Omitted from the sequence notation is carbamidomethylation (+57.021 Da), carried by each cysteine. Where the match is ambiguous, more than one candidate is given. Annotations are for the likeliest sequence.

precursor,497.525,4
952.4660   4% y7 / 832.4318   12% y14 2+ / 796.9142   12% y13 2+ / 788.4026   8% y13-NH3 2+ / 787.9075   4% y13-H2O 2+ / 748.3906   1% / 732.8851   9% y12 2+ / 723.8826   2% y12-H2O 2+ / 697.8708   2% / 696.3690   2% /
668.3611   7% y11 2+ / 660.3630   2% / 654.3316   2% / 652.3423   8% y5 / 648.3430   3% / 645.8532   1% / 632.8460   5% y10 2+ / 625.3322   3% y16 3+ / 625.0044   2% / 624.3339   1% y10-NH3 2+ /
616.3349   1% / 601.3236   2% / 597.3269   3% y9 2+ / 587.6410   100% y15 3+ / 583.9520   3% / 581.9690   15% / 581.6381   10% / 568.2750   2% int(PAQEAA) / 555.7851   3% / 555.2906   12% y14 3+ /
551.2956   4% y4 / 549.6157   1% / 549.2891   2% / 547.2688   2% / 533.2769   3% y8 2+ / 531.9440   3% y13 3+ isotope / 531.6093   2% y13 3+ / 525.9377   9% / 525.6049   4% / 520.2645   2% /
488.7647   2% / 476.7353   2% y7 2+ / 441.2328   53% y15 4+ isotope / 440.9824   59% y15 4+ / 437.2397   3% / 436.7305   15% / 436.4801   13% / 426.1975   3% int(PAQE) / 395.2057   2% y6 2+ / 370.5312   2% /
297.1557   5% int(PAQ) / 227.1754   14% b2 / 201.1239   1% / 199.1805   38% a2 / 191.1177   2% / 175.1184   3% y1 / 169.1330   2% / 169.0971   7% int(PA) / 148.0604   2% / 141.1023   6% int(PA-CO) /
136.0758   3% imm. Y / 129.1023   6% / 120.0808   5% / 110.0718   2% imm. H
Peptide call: LLPAQEAAKIYHTNYVR (confident)
Bonds covered: 14 of 16 | Order not fixed by the main ion series: N14-V16

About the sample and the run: Recorded for this sample: run type: standard. Fragmentation technique: HCD. Material: synthetic peptides.